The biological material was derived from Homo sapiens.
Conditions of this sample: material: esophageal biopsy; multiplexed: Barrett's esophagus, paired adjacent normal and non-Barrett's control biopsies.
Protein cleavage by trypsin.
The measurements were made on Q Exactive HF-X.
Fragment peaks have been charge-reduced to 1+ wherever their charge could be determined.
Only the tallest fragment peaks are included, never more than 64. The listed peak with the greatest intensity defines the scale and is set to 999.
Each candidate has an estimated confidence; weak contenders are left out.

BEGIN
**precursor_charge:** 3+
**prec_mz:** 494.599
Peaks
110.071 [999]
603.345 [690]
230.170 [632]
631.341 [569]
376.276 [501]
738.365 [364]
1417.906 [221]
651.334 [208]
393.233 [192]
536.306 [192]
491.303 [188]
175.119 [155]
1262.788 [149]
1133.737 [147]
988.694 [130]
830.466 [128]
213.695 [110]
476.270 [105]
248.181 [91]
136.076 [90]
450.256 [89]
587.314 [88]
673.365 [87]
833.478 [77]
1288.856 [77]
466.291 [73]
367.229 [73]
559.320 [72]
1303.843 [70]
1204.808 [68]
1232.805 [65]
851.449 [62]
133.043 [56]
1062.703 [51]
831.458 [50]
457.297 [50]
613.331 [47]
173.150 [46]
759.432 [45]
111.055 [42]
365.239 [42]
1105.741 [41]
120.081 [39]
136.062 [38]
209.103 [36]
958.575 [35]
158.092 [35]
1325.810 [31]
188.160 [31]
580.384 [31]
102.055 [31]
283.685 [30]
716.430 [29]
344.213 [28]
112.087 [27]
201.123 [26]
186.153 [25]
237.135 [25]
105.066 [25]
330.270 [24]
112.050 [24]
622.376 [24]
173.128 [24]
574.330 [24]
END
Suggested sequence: [TMT6plex]-YTHLSC[Carbamidomethyl]DK[TMT6plex]
Confidence: very high
Also possible: none close
Mods: a TMT 6/10/11-plex tag on the N-terminus, carbamidomethylation on C6 and a TMT 6/10/11-plex tag on K8
Chemical formula: C59[13C]8H106N14[15N]2O19S
Theoretical neutral mass: 1480.7750 Da
Matched intensity: 62%
Protein: Complement factor I (CFI, P05156)
Residues: 38-45
Observed mass: 1480.775 Da
Annotation: Imm-H (110.07), a_3 (603.35), cleaved tag (230.17), b_3 (631.34), y_1 (376.28), y_4 (738.37), y_3 (651.33), b_1 (393.23), y_2 (491.30), b_2-H2O (476.27), Imm-Y (136.08), a_2 (466.29), y_5 (851.45), Imm-C(cam) (133.04), b_5 (831.46), b_3-H2O (613.33), a_1 (365.24), internal LS (201.12), internal LS-CO (173.13)